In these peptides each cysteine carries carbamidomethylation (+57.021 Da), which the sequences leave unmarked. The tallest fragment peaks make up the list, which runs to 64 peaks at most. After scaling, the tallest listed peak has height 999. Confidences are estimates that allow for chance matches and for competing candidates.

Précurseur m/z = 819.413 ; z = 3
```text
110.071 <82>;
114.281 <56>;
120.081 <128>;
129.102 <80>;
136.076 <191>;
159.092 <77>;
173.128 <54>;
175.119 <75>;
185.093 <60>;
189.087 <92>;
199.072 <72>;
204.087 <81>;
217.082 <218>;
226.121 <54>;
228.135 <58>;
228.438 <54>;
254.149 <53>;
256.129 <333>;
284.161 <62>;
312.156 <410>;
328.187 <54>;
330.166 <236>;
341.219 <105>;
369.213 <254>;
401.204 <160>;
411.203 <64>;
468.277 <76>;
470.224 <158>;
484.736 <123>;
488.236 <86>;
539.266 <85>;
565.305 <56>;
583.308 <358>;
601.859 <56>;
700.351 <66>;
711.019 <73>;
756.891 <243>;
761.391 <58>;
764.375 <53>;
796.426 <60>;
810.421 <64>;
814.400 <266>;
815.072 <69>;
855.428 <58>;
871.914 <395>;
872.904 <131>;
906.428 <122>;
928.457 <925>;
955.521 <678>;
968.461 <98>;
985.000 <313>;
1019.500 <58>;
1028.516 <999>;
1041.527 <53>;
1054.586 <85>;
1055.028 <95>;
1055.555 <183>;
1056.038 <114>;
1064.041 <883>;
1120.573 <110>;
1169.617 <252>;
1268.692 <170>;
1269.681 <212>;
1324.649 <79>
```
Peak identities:
- y1, 175.12
- y12++, 700.35
- y13++, 756.89
- y14++, 814.40
- y15++, 871.91
- y16++, 928.46
- y17++, 985.00
- y18++, 1028.52
- y19++, 1064.04
- y20++, 1120.57
- b2, 217.08
- b3, 330.17
- b4, 401.20
- b5, 488.24
- y19-H2O++, 1055.03
- b2-H2O, 199.07
- b3-H2O, 312.16
- b5-H2O, 470.22
- b6-H2O, 583.31
- a2, 189.09
- internal LN, 228.14
- internal PVG, 254.15
- internal LNI, 341.22
Likeliest peptide: DTIASIIDDLNIRENNCPVGAR - very likely, 90%
Modifications: only the fixed ones; Elemental formula: C101H170N32O37S; Calculated mass: 2455.2125 Da; Cleavages seen: 10 of 21; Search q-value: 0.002; Protein's organism: Rattus norvegicus; Observed mass: 2455.217 Da; Stretches of unproven order: D1-T2, N11-A21

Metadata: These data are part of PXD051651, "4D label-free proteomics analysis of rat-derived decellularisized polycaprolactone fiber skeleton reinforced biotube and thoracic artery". Organism(s): Rattus norvegicus. Proteins were cut into peptides with trypsin. Tandem mass spectra were obtained on Orbitrap Fusion by means of HCD fragmentation.